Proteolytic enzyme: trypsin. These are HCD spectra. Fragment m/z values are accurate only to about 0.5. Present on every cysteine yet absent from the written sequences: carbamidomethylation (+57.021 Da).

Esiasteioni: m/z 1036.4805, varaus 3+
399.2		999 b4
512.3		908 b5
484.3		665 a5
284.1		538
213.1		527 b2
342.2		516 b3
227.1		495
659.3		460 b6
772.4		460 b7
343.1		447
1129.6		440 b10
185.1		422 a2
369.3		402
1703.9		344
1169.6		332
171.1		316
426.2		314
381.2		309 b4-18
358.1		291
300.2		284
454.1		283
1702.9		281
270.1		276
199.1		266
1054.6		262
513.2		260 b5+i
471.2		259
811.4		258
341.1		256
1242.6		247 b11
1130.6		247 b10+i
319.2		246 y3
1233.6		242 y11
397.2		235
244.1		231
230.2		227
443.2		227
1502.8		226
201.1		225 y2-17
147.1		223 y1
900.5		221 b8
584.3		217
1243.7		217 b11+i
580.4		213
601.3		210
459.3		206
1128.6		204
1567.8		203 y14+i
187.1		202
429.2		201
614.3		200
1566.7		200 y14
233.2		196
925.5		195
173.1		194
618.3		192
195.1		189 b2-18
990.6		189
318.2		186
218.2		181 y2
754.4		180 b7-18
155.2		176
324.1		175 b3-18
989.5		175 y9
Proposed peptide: DPEGLFLQDNIVAEFSVDENGHMCATAK
Conf.: 90%
Mods: only the fixed ones
Chemical formula: C133H203N35O47S2
Error: +5.9 ppm
Matched intensity: 48%
Cleavages seen: 15 of 27
Neutral mass: 3106.420 Da